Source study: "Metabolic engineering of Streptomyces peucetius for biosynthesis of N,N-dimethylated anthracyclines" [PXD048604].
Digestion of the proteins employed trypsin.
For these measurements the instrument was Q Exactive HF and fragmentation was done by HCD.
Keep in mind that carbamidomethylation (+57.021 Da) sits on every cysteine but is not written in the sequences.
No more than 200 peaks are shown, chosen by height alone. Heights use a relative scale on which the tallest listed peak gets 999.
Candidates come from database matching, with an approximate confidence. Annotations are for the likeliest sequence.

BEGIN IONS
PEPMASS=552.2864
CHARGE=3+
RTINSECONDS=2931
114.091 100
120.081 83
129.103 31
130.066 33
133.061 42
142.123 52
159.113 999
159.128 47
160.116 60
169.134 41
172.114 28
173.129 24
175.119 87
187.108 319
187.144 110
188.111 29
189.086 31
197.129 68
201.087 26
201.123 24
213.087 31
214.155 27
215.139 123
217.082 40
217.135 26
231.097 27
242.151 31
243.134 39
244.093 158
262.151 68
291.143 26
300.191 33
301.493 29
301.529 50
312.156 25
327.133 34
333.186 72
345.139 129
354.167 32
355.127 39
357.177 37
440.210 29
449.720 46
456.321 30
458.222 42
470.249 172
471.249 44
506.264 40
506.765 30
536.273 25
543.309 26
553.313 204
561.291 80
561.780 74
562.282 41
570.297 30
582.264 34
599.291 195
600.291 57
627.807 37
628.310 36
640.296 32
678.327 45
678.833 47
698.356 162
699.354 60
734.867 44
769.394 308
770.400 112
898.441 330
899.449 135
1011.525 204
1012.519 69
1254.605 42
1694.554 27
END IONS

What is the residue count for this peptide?
The peptide has 15 residues.

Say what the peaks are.
a2: 159.113
a2 iso1: 160.116
y1: 175.119
b2: 187.108
internal-LT-CO: 187.144
b2 iso1: 188.111
internal-TD-CO: 189.086
internal-LT-H2O: 197.129
internal-EA: 201.087
internal-QL-CO: 214.155
internal-LT: 215.139
internal-TD: 217.082
internal-QL: 242.151
internal-LE: 243.134
internal-DQ: 244.093
y2: 262.151
y5-H2O++: 291.143
b3: 300.191
y3: 333.186
internal-TDQ: 345.139
internal-DQL: 357.177
y8++: 449.720
internal-LTDQ: 458.222
y4: 470.249
y4 iso1: 471.249
y9++: 506.264
y9++ iso1: 506.765
y10-H2O++: 561.291
y10-NH3++: 561.780
y10-NH3++ iso1: 562.282
y10++: 570.297
y5-NH3: 582.264
y5: 599.291
y5 iso1: 600.291
y11++: 627.807
y11++ iso1: 628.310
y12++: 678.327
y12++ iso1: 678.833
y6: 698.356
y6 iso1: 699.354
y13++: 734.867
y7: 769.394
y7 iso1: 770.400
y8: 898.441
y8 iso1: 899.449
y9: 1011.525
y11: 1254.605

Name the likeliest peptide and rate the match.
SVLTDQLEAVEHASR
Conf.: 99%

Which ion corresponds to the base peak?
Assignment for m/z 159.113: a2, i.e. the first 2 residues (SV), charge 1+, minus CO.

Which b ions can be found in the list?
b2 and b3.

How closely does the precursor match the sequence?
Against the calculated m/z of 552.2847, the error is +3.1 ppm.

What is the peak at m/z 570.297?
The identity of the m/z 570.297 peak is y10++: the last 10 residues (QLEAVEHASR), charge 2+.